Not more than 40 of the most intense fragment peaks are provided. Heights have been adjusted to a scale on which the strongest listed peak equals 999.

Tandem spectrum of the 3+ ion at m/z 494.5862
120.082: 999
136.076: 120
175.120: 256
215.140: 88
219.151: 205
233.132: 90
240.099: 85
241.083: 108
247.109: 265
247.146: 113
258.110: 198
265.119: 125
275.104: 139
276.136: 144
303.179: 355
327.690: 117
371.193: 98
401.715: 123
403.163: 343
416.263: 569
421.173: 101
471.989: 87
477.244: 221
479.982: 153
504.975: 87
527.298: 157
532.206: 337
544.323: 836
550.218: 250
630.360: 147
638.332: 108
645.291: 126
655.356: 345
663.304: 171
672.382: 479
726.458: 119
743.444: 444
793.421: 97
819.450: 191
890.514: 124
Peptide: EYQEIFQQLQR
Assignment confidence: 98%
Mass error: +3.9 ppm | Order taken from the database: E1-Q3
Interpreted peaks:
mz,ion
120.082,imm F
544.323,y4
416.263,y3
672.382,y5
303.179,y2
655.356,y5-NH3
403.163,b3-H2O
532.206,b4-H2O
175.120,y1
550.218,b4
258.110,int. QE
819.450,y6
663.304,b5
527.298,y4-NH3
276.136,int. FQ
275.104,b2-H2O
645.291,b5-H2O
265.119,a2
401.715,y6-NH3++
136.076,imm Y
421.173,b3
371.193,int. QEI
240.099,int. QE-H2O

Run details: The biological source of the sample is Homo sapiens. The peptides come from proteins digested with trypsin. These are HCD spectra.